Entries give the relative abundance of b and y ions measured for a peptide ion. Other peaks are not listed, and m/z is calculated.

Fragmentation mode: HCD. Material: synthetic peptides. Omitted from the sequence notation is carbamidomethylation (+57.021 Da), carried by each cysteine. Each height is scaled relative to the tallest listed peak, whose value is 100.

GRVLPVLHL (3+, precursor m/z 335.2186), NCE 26
132.102 [3] <y1> / 213.645 [1] <b4^2> / 214.130 [52] <b2> / 262.171 [21] <b5^2>
269.161 [80] <y2> / 289.687 [34] <y5^2> / 313.198 [100] <b3> / 382.245 [39] <y3>
426.282 [84] <b4> / 481.313 [23] <y4> / 578.366 [47] <y5> / 622.404 [1] <b6>
735.488 [1] <b7>

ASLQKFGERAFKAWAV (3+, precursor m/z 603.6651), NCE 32
118.086 [42] <y1> / 159.076 [38] <b2> / 189.123 [60] <y2> / 272.160 [12] <b3>
375.203 [16] <y3> / 400.219 [17] <b4> / 446.240 [3] <y4> / 474.774 [3] <y8^2>
509.277 [12] <b9^2> / 528.314 [4] <b5> / 539.296 [10] <y9^2> / 544.796 [4] <b10^2>
567.806 [20] <y10^2> / 618.330 [14] <b11^2> / 641.341 [69] <y11^2> / 675.382 [29] <b6>
682.378 [49] <b12^2> / 705.388 [100] <y12^2> / 717.896 [81] <b13^2> / 732.404 [16] <b7>
769.417 [56] <y13^2> / 810.936 [33] <b14^2> / 825.959 [30] <y14^2> / 846.454 [13] <b15^2>
861.446 [4] <b8> / 869.475 [15] <y15^2> / 1017.548 [7] <b9> / 1134.605 [6] <y10>
1281.674 [7] <y11>

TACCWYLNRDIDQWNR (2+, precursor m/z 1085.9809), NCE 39
173.092 [14] <b2> / 175.119 [47] <y1> / 289.162 [9] <y2> / 333.123 [19] <b3>
475.241 [9] <y3> / 603.300 [100] <y4> / 718.327 [14] <y5> / 831.411 [22] <y6>
946.438 [11] <y7> / 1340.551 [19] <b10> / 1568.662 [27] <b12>

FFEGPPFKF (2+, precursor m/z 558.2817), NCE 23
166.086 [12] <y1> / 294.181 [10] <y2> / 295.144 [56] <b2> / 318.181 [1] <y5^2>
411.213 [1] <y7^2> / 424.187 [19] <b3> / 441.250 [3] <y3> / 475.742 [5] <b8^2>
481.208 [10] <b4> / 484.747 [5] <y8^2> / 538.302 [4] <y4> / 578.261 [2] <b5>
635.355 [28] <y5> / 675.314 [2] <b6> / 692.377 [50] <y6> / 821.419 [100] <y7>
950.477 [8] <b8> / 968.488 [18] <y8>

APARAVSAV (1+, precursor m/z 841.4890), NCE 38
169.097 [64] <b2> / 189.123 [5] <y2> / 240.134 [35] <b3> / 276.155 [4] <y3>
375.224 [3] <y4> / 396.235 [100] <b4> / 467.272 [28] <b5> / 566.341 [16] <b6>
602.362 [20] <y6> / 653.373 [17] <b7> / 673.399 [10] <y7> / 724.410 [34] <b8>
770.452 [13] <y8>

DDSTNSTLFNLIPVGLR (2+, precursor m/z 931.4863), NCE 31
175.119 [5] <y1> / 231.061 [5] <b2> / 288.203 [1] <y2> / 318.093 [2] <b3>
345.224 [6] <y3> / 419.141 [1] <b4> / 444.293 [2] <y4> / 533.184 [2] <b5>
541.346 [100] <y5> / 620.216 [2] <b6> / 654.430 [16] <y6> / 721.263 [2] <b7>
767.514 [9] <y7> / 834.348 [1] <b8> / 881.557 [24] <y8> / 981.416 [1] <b9>
1028.625 [41] <y9> / 1141.709 [36] <y10> / 1208.543 [3] <b11> / 1242.757 [14] <y11>
1329.789 [13] <y12> / 1443.832 [7] <y13>

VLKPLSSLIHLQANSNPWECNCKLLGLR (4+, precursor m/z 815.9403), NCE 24
175.119 [4] <y1> / 213.160 [11] <b2> / 341.255 [11] <b3> / 345.224 [3] <y3>
438.307 [2] <b4> / 458.309 [2] <y4> / 487.284 [1] <y8^2> / 544.845 [6] <b10^2>
551.392 [1] <b5> / 567.300 [2] <y9^2> / 571.393 [2] <y5> / 601.387 [4] <b11^2>
631.821 [1] <y10^2> / 665.416 [3] <b12^2> / 700.935 [2] <b13^2> / 725.026 [1] <y18^3>
757.956 [1] <b14^2> / 763.400 [64] <b20^3> / 770.713 [5] <y19^3> / 773.387 [7] <y12^2>
801.472 [5] <b15^2> / 808.407 [3] <y20^3> / 830.408 [1] <y13^2> / 858.494 [5] <b16^2>
859.518 [2] <y7> / 873.924 [2] <y14^2> / 875.113 [1] <y22^3> / 904.123 [4] <y23^3>
930.946 [2] <y15^2> / 941.818 [2] <y24^3> / 951.624 [1] <b9> / 966.464 [5] <y16^2>
973.561 [2] <y8> / 974.169 [100] <y25^3> / 1016.867 [9] <y26^3> / 1029.547 [3] <b27^3>
1030.494 [7] <y17^2> / 1087.036 [3] <y18^2> / 1133.592 [1] <y9> / 1155.565 [2] <y19^2>
1262.634 [1] <y10>

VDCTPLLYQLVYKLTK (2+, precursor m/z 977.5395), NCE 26
147.113 [5] <y1> / 215.103 [9] <b2> / 248.160 [14] <y2> / 361.245 [12] <y3>
375.133 [24] <b3> / 476.181 [20] <b4> / 489.340 [13] <y4> / 573.234 [3] <b5>
634.884 [1] <y10^2> / 652.403 [22] <y5> / 686.318 [8] <b6> / 739.953 [100] <y12^2>
751.471 [13] <y6> / 790.477 [23] <y13^2> / 797.421 [1] <b13^2> / 799.402 [15] <b7>
853.963 [1] <b14^2> / 864.555 [12] <y7> / 870.492 [56] <y14^2> / 904.487 [4] <b15^2>
928.005 [18] <y15^2> / 962.465 [8] <b8> / 992.614 [22] <y8> / 1090.524 [3] <b9>
1155.677 [55] <y9> / 1203.608 [5] <b10> / 1268.761 [19] <y10> / 1302.676 [5] <b11>
1381.845 [6] <y11> / 1465.740 [1] <b12> / 1478.898 [72] <y12> / 1579.946 [4] <y13>
1706.919 [1] <b14>